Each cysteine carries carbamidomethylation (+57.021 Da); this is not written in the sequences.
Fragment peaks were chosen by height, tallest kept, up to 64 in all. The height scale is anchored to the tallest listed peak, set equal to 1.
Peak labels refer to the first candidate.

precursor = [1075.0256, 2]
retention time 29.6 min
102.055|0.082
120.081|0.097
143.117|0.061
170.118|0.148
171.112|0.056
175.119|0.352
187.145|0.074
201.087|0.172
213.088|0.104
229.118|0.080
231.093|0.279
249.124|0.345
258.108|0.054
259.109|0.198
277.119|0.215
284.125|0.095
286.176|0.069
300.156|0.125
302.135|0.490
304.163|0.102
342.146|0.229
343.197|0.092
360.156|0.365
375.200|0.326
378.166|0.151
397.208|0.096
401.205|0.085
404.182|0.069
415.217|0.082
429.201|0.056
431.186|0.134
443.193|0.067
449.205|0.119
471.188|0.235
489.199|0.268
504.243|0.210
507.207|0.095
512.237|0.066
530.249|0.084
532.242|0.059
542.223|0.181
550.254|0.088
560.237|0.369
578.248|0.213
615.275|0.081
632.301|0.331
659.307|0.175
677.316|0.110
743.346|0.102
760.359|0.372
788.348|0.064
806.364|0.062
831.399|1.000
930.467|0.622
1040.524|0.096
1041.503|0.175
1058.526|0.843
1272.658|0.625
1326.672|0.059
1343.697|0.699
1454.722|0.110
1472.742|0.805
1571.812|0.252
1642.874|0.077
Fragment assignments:
102.055 a1
120.081 imm F
143.117 internal AV-CO
171.112 internal AV
175.119 y1
201.087 internal EA
229.118 internal VE
249.124 a2
258.108 internal QE
259.109 b2-H2O
277.119 b2
284.125 internal TEA-H2O
286.176 internal AK[hydroxyisobutyryl]
300.156 internal EAV
302.135 internal TEA
304.163 y2
343.197 internal K[hydroxyisobutyryl]Q
360.156 b3-H2O
375.200 y3
378.166 b3
397.208 internal EAK[hydroxyisobutyryl]-H2O
401.205 internal TEAV
415.217 internal EAK[hydroxyisobutyryl]
429.201 internal EAVE
449.205 internal FTEA
489.199 b4-H2O
504.243 y4
507.207 b4
550.254 a5
560.237 b5-H2O
578.248 b5
615.275 y5-NH3
632.301 y5
659.307 b6-H2O
677.316 b6
760.359 y6
788.348 b7-H2O
806.364 b7
831.399 y7
930.467 y8
1040.524 y9-H2O
1041.503 y9-NH3
1058.526 y9
1272.658 y10
1326.672 y11-NH3
1343.697 y11
1454.722 y12-H2O
1472.742 y12
1571.812 y13
Suggested sequence: EFTEAVEAK[hydroxyisobutyryl]QVAQQEAER (probable)
Monoisotopic mass: 2148.0335 Da | Mass error: +1.5 ppm | Explained intensity: 86% | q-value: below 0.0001 | Protein match: Prohibitin 1 (Phb1, P67778) | Location: 178-195 | Protein's organism: Mus musculus | Observed mass: 2148.037 Da | Residues the ladder does not order: E1-F2

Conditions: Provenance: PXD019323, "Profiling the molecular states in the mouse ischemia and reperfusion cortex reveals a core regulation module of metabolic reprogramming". The sample material stems from Mus musculus. The proteins underwent trypsin digestion. The instrument in this experiment was Q Exactive Plus; ions were fragmented by HCD.